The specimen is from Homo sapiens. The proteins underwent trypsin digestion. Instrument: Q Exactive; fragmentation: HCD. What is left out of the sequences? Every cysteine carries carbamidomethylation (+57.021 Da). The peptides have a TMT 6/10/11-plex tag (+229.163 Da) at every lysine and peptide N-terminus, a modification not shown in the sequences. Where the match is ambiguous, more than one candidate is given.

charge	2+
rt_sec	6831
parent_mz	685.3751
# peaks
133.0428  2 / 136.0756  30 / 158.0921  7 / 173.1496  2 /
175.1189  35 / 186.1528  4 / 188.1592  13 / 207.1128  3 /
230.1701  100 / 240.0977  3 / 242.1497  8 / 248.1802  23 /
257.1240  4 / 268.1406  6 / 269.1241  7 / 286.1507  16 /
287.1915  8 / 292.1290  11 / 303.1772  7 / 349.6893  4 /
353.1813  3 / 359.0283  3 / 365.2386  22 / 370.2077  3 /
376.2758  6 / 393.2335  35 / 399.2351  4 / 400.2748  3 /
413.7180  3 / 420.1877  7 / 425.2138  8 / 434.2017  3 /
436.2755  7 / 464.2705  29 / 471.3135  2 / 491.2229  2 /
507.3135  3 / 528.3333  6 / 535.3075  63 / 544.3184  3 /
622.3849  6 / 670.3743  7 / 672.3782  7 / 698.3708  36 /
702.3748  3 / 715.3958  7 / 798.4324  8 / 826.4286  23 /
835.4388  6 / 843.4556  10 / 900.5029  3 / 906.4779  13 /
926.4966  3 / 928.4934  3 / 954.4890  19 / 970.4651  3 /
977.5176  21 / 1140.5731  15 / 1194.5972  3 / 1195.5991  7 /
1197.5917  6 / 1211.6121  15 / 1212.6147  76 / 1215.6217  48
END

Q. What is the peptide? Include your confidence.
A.
1. YAAYQQLQR [almost certain, 99%]

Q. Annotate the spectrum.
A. 136.0756 imm Y | 158.0921 y1-17 | 175.1189 y1 | 230.1701 cleaved tag | 242.1497 QL internal | 257.1240 QQ internal | 286.1507 y2-17 | 292.1290 YQ internal | 303.1772 y2 | 365.2386 a1 | 370.2077 QQL internal | 393.2335 b1 | 399.2351 y3-17 | 420.1877 YQQ internal | 434.2017 AAYQ internal | 436.2755 a2 | 464.2705 b2 | 491.2229 AYQQ internal | 507.3135 a3 | 535.3075 b3 | 544.3184 y4 | 670.3743 a4 | 672.3782 y5 | 698.3708 b4 | 798.4324 a5 | 826.4286 b5 | 835.4388 y6 | 906.4779 y7 | 926.4966 a6 | 954.4890 b6 | 977.5176 y8

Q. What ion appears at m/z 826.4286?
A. That peak, m/z 826.4286, is b5: the first 5 residues (YAAYQ), charge 1+.